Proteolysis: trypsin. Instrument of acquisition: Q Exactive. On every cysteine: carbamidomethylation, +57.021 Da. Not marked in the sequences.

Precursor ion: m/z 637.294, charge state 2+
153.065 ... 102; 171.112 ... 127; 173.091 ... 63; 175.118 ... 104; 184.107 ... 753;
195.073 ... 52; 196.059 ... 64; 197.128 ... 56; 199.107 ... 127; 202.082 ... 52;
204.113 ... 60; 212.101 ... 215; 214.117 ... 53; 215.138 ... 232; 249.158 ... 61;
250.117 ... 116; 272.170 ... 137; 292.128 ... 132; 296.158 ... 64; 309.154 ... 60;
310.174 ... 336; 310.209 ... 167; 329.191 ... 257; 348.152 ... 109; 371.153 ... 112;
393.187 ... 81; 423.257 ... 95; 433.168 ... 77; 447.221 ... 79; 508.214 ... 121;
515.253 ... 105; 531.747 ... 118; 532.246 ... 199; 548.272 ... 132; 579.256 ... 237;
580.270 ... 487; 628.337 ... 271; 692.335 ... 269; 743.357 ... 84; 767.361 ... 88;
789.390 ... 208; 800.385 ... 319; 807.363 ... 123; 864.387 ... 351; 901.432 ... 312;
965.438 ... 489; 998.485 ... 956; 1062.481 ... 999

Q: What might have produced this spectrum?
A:
#1 NPPTGDLADM[Oxidation]AR (99%)

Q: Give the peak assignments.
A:
y10: 1062.481
y10-CH4SO: 998.485
a2: 184.107
y9: 965.438
y11(2+): 580.270
y8: 864.387
y8-CH4SO: 800.385
y9-CH4SO: 901.432
y6-CH4SO: 628.337
y6: 692.335
y3-CH4SO: 329.191
y5: 579.256
b2: 212.101
b3-NH3: 292.128
y11-CH4SO(2+): 548.272
int. PT-CO: 171.112
int. PT: 199.107
y7: 807.363
y4: 508.214
y10(2+): 531.747
int. PTGD: 371.153
y5-CH4SO: 515.253
y1: 175.118
y3: 393.187
int. PPT: 296.158
b3: 309.154
b2-NH3: 195.073

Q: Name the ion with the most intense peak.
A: The ion observed at m/z 1062.481 is y10. It represents the last 10 residues (PTGDLADMAR), charge 1+.

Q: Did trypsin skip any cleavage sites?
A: No missed sites.

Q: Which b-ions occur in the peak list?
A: b2 and b3.